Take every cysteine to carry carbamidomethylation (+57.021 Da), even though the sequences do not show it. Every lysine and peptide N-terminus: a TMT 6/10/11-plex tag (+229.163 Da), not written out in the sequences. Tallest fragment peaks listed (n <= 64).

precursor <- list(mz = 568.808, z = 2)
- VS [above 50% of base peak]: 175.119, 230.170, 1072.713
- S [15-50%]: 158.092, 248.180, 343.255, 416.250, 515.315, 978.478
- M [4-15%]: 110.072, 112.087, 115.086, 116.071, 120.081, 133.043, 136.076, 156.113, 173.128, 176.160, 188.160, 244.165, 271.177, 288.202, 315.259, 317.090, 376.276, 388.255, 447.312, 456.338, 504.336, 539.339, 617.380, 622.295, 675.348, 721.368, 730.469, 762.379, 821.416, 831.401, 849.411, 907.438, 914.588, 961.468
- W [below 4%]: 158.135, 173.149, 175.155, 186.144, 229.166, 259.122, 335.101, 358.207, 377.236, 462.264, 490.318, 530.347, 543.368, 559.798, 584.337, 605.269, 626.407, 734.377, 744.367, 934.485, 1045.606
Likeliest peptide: WVCSSLR (almost certain, 99%)
Chemical formula: C47[13C]4H82N13[15N]O13S
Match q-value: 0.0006
Source protein: Fatty acid synthase (FASN, P49327)
Neutral mass: 1135.601 Da
Residues whose order the peaks leave open: none
Peak labels: 112.087 is immonium R-17 | 133.043 is immonium C(cam) | 158.092 is y1-17 | 175.119 is y1 | 230.170 is cleaved tag | 271.177 is y2-17 | 288.202 is y2 | 317.090 is internal CSS-18 | 335.101 is internal CSS | 358.207 is y3-17 | 388.255 is a1 | 416.250 is b1 | 462.264 is y4 | 515.315 is b2 | 559.798 is parent-18^2 | 605.269 is y5-17 | 622.295 is y5 | 675.348 is b3 | 721.368 is y6 | 744.367 is b4-18 | 762.379 is b4 | 821.416 is a5 | 831.401 is b5-18 | 849.411 is b5

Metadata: Sample origin: Homo sapiens. The study measures time-resolved protein secretion of the hepatocyte cell lines HepG2 and HepaRG after acute-phase stimulation with IL1b or IL6, using short serum-free collection windows over several days. It also tests ADAM and matrix metalloprotease inhibitors, such as TAPI-0, for their effect on cell surface shedding. Samples were multiplexed with TMT labels. Experimental condition: material: secretome (cell culture supernatant). Digestion protease: trypsin. Recorded on Q Exactive.